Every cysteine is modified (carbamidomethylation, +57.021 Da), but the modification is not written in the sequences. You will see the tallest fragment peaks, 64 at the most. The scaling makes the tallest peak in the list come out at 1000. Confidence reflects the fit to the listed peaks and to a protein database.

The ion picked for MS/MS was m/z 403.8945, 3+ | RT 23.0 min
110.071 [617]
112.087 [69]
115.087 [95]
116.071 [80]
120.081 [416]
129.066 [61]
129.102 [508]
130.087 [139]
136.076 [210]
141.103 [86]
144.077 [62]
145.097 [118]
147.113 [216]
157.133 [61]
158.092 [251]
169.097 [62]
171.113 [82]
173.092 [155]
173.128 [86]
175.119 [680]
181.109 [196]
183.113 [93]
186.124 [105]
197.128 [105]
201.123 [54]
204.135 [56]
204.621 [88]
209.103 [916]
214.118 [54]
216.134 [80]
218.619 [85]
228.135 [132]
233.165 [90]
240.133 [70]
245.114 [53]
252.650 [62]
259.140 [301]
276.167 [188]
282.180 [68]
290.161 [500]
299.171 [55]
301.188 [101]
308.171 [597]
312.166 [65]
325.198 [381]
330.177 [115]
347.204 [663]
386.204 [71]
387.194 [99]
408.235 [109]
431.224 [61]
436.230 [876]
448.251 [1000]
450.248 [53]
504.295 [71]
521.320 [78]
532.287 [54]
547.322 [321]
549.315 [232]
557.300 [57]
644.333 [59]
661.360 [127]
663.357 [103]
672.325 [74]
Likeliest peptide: HAVQLNVTATR
Match confidence: 0.99
Modified residues: none
Chemical formula: C51H88N18O16
Theoretical neutral mass: 1208.6626 Da
Matched intensity: 72%
Order not shown by the fragments: H1-A2
Interpreted peaks: immonium H at 110.07, immonium R-NH3 at 112.09, int TA-CO at 145.10, y1-NH3 at 158.09, int AV at 171.11, int TA at 173.09, int VT-CO at 173.13, y1 at 175.12, a2 at 181.11, int VT-H2O at 183.11, int NV-CO at 186.12, int VT at 201.12, b2 at 209.10, int NV at 214.12, b4 2+ at 218.62, int VQ at 228.14, y2-NH3 at 259.14, y2 at 276.17, b3-H2O at 290.16, int AVQ at 299.17, b3 at 308.17, y3-NH3 at 330.18, y3 at 347.20, int NVTA at 386.20, a4 at 408.24, y4-NH3 at 431.22, b4 at 436.23, y4 at 448.25, a5 at 521.32, b5-NH3 at 532.29, y5 at 547.32, b5 at 549.32, y6-NH3 at 644.33, y6 at 661.36, b6 at 663.36

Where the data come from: Sample conditions: run type: standard. The peptide ions were fragmented by HCD. Origin: chemical peptide synthesis.